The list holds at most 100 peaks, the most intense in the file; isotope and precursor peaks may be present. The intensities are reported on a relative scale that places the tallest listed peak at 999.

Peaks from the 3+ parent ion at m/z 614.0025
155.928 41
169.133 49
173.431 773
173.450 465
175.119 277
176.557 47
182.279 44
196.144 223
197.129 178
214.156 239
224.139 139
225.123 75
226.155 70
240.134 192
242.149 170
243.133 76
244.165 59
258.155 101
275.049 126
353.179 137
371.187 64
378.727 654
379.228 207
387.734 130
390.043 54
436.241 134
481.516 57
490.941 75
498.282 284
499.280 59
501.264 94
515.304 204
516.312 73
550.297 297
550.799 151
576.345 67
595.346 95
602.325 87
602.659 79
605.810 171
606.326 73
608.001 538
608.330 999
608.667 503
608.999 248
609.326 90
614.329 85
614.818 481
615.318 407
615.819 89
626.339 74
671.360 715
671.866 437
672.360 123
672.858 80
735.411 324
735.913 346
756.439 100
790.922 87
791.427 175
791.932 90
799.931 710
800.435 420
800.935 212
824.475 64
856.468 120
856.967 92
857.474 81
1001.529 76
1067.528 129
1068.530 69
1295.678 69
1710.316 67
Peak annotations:
ion	m/z
y1 +R	175.119
y4 +PSR	515.304
y4++	258.155
y6 +IQ	756.439
y6++	378.727
y7++ +D	436.241
y9++ +VE	550.297
y11++ +LE	671.360
y12++ +K	735.411
y13++ +E	799.931
y14++ +L	856.468
b2 +QL	242.149
b3 +E	371.187
y4-NH3	498.282
y5-NH3	626.339
y10-H2O++	605.810
y13-H2O++	790.922
b2-H2O	224.139
b2-NH3	225.123
b3-H2O	353.179
b5-NH3	595.346
b9-NH3	1067.528
a2	214.156
p-H2O+++	608.001
p-NH3+++	608.330
LE internal	243.133
y6++ iso1	379.228
y9++ iso1	550.799
p-NH3+++ iso1	608.667
p-NH3+++ iso2	608.999
y11++ iso1	671.866
y12++ iso1	735.913
y13++ iso1	800.435
y13++ iso2	800.935
y14++ iso1	856.967
y14++ iso2	857.474
b9-NH3 iso1	1068.530
Top candidate: QLEKLEVEDIQPSRR, very strong, 99%
Monoisotopic mass: 1838.9850 Da; Error: +0.4 ppm; Share of listed intensity explained: 66%; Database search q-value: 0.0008; Species: Clostridioides difficile; Observed mass: 1838.986 Da; Residues whose order the peaks leave open: L5-E6, V7-E8, I10-Q11, P12-R14

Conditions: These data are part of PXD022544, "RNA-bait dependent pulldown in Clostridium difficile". Organism of origin: Clostridioides difficile 630. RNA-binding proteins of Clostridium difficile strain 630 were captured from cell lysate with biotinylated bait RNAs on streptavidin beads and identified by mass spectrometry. Conditions of this sample: strain: 630; material: cell lysate; extract: RNA-bait pull-down eluate (streptavidin beads). Digestion of the proteins employed trypsin. Spectra were recorded on Orbitrap Fusion using HCD fragmentation.